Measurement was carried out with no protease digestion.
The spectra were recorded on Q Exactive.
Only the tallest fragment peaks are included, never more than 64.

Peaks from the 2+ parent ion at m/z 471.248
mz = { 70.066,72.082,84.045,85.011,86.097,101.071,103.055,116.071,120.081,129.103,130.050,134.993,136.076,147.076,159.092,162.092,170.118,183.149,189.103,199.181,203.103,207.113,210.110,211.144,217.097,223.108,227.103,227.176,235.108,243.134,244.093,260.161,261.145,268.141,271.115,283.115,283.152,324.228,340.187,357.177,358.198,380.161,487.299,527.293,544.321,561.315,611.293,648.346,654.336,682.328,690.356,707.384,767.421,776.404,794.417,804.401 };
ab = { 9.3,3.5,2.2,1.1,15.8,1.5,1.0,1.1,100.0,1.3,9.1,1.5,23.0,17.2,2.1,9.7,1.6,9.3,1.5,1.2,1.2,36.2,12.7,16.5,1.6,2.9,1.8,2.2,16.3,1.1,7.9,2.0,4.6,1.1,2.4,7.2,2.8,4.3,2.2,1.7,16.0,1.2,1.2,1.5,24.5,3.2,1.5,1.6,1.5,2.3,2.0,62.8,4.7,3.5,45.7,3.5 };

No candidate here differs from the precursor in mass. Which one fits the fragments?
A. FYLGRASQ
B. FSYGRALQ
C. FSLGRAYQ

B, peptide FSYGRALQ. b and y ions with a match: 2 for A, 9 for B and 5 for C.

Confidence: 0.99
Identified fragments: {"84.045": "imm Q-NH3", "86.097": "imm L/I", "101.071": "imm Q", "120.081": "imm F", "130.050": "y1-NH3", "136.076": "imm Y", "147.076": "y1", "207.113": "a2", "217.097": "b2-H2O", "235.108": "b2", "243.134": "y2-NH3", "260.161": "y2", "380.161": "b3-H2O", "487.299": "y4", "527.293": "y5-NH3", "544.321": "y5", "611.293": "b5", "654.336": "a6", "682.328": "b6", "690.356": "y6-NH3", "707.384": "y6", "776.404": "y7-H2O", "794.417": "y7"}